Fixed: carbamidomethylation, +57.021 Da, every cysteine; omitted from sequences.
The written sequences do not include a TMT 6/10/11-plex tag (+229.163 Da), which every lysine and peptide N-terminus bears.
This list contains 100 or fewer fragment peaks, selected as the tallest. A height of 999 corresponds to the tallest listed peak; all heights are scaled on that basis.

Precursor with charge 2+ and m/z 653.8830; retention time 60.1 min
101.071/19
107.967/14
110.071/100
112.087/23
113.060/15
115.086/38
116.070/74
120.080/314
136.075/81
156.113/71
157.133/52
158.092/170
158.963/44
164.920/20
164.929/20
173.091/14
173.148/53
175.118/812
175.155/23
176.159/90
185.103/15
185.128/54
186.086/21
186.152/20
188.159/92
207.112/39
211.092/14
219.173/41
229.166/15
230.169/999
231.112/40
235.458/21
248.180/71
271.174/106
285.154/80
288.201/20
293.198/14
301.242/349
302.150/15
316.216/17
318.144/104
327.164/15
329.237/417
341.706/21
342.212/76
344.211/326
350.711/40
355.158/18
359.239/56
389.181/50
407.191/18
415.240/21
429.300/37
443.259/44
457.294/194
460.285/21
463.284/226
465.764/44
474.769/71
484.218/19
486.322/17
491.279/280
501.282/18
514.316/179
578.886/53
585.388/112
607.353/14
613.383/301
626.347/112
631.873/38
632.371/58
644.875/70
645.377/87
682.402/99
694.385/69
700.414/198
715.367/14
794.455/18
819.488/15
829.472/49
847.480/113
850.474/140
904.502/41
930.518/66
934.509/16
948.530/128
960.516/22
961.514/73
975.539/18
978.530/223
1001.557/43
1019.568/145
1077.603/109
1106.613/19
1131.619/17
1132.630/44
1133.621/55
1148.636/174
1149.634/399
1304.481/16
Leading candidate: VQGVSFTALR
Probability: 99%
Other possibilities: nothing close
Theoretical neutral mass: 1305.7608 Da
Mass error: -7.1 ppm
Intensity explained: 63%
Bonds covered: 9 of 9
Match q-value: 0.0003
Source protein: Kelch repeat and BTB domain-containing protein 11 (Kbtbd11, Q8BNW9)
Ions assigned: 230.17: whole tag, 175.12: y1, 329.24: b1, 301.24: a1, 120.08: immonium F, 613.38: b4, 978.53: y9, 700.41: b5, 457.29: b2, 514.32: b3, 158.09: y1-NH3, 1019.57: b8, 850.47: y8, 948.53: b7, 847.48: b6, 585.39: a4, 271.17: y2-NH3, 682.40: b5-H2O, 645.38: precursor-NH3++, 285.15: int QGV, 342.21: y3-NH3, 961.51: y9-NH3, 644.88: precursor-H2O++, 694.39: y6, 930.52: b7-H2O, 359.24: y3, 185.13: int AL, 157.13: int AL-CO, 829.47: b6-H2O, 443.26: y4-NH3, 1001.56: b8-H2O, 429.30: a2, 112.09: immonium R-NH3, 960.52: y9-H2O, 460.29: y4, 186.09: int QG, 288.20: y2, 101.07: immonium Q, 407.19: int SFTA, 486.32: a3, 819.49: a6, 607.35: y5, 173.09: int TA

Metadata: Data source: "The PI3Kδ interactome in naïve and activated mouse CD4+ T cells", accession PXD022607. Sample: Mus musculus. Conditions of this sample: material: CD4+ T cell blasts; extract: streptavidin affinity purification; mixed: p110δ-AviTag vs control pull-down, unstimulated vs TCR-stimulated. The peptides come from proteins digested with trypsin. The instrument was Q Exactive Plus, and the fragmentation method was HCD.